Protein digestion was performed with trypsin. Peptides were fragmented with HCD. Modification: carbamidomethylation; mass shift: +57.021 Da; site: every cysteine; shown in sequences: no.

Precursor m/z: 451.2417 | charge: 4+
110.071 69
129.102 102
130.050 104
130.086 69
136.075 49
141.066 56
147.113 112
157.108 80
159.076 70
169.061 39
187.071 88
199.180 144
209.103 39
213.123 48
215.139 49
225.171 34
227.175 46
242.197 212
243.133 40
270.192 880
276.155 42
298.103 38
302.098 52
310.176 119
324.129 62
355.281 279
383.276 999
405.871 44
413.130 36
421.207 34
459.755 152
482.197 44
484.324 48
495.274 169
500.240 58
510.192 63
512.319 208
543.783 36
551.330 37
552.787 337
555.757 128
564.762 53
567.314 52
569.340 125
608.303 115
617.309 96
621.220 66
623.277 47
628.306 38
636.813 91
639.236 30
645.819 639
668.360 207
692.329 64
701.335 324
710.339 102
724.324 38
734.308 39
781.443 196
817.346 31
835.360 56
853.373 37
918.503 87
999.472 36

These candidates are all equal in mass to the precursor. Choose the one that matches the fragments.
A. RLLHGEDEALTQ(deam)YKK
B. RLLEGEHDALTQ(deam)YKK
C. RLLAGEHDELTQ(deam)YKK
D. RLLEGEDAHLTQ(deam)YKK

It is D, RLLEGEDAHLTQ(deam)YKK. Tally of matched b and y ions: 7 for A, 12 for B, 7 for C and 15 for D.

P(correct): 99%
Marked peaks:
- imm. H, 110.071
- y1-H2O, 129.102
- y1-NH3, 130.086
- imm. Y, 136.075
- y1, 147.113
- int(EG-CO), 159.076
- int(EG-H2O), 169.061
- int(EG), 187.071
- int(LL-CO), 199.180
- int(AH), 209.103
- int(LT), 215.139
- int(LL), 227.175
- a2, 242.197
- int(LE), 243.133
- b2, 270.192
- int(GED), 302.098
- int(DAH), 324.129
- a3, 355.281
- b3, 383.276
- int(Q(deam)YK), 421.207
- y7++, 459.755
- a4, 484.324
- y8++, 495.274
- b4, 512.319
- y9-H2O++, 543.783
- b5-H2O, 551.330
- y9++, 552.787
- y4, 567.314
- b5, 569.340
- y10-H2O++, 608.303
- y10++, 617.309
- y11-H2O++, 636.813
- y11++, 645.819
- y5, 668.360
- y12-H2O++, 701.335
- y12++, 710.339
- y6, 781.443
- y7, 918.503